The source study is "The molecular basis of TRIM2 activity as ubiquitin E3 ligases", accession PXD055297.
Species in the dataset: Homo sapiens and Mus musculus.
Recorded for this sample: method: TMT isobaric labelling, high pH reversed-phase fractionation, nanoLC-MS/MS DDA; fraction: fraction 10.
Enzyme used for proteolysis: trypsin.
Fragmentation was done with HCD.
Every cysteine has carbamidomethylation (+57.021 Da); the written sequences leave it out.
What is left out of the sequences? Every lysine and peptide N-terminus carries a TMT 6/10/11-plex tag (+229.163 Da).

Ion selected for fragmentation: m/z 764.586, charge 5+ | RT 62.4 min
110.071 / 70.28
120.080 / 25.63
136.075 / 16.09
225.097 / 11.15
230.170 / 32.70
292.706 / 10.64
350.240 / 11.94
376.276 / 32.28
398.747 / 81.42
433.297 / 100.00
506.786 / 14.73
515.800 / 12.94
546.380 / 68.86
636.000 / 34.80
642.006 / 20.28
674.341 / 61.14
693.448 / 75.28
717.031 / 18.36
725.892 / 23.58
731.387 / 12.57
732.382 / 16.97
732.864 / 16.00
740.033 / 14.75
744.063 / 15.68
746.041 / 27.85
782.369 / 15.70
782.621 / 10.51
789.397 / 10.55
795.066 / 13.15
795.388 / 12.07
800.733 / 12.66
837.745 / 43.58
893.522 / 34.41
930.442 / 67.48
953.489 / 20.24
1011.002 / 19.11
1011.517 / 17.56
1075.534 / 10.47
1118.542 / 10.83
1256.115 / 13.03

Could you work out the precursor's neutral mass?
First m/z − 1.00728, then × 5: 3817.894 Da.

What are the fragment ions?
  433.30 y_2
  398.75 b_5^2
  693.45 y_4
  110.07 immonium H
  546.38 y_3
  930.44 b_22^3
  674.34 b_16^3
  837.75 b_20^3
  636.00 b_15^3
  893.52 y_6
  230.17 intact tag
  376.28 y_1
  746.04 b_18^3
  120.08 immonium F
  725.89 b_11-NH3^2
  953.49 b_15^2
  1011.00 b_16^2
  717.03 b_17^3
  136.08 immonium Y
  506.79 b_7^2
  795.07 b_19^3
  1256.12 b_20^2
  515.80 y_7^2
  1118.54 b_18^2
  292.71 b_3^2

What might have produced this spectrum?
VVRPDSELGERPPEDN(+0.98)QSFQYDHEAFLGK - 0.95

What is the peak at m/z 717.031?
m/z 717.031: b_17^3, the first 17 residues (VVRPDSELGERPPEDNQ), charge 3+.

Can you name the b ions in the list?
b3, b5, b7, b15, b16, b17, b18, b19, b20 and b22.